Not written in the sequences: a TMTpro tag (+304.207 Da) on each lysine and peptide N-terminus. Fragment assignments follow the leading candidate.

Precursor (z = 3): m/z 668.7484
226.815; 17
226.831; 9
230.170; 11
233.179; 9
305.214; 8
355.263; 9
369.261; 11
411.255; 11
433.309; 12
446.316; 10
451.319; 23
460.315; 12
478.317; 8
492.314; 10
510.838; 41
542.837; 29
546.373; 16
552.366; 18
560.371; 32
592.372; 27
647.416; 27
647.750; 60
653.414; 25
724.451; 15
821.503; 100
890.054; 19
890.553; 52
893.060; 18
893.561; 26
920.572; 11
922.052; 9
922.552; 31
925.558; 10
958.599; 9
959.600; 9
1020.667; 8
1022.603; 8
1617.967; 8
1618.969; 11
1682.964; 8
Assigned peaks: 451.32 = y1 +K; 552.37 = y2 +T; 653.41 = y3 +T; 724.45 = y4 +A; 821.50 = y5 +P; 411.26 = y5^2; 920.57 = y6 +V; 369.26 = b1^2 +K; 492.31 = b3^2 +M(+15.99)V; 542.84 = b4^2 +T; 592.37 = b5^2 +V; 433.31 = y1-18; 1020.67 = b4-64; 647.42 = parent-64^3; 305.21 = whole tag; 647.75 = parent-64^3 iso1
Candidates, best first:
* KM(+15.99)VTVPATTK | 99%
PTMs: oxidation on M2 | Chemical formula: C71[13C]21H161N15[15N]6O24S | Calculated monoisotopic mass: 2003.2271 Da | Explained intensity: 50% | Bonds covered: 8 of 9 | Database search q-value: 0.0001 | Protein: Uncharacterized protein (Bd1904, Q6MLV0) | Observed mass: 2003.223 Da | Residues the ladder does not order: M2-V3

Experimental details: The analysed material came from Bdellovibrio bacteriovorus HD100. Sample details: strain: HD100 and K-12 MG1655; material: cell pellet; genotype: wild type; medium: Ca/HEPES buffer. Digestion enzyme: trypsin. Instrument = Orbitrap Fusion Lumos.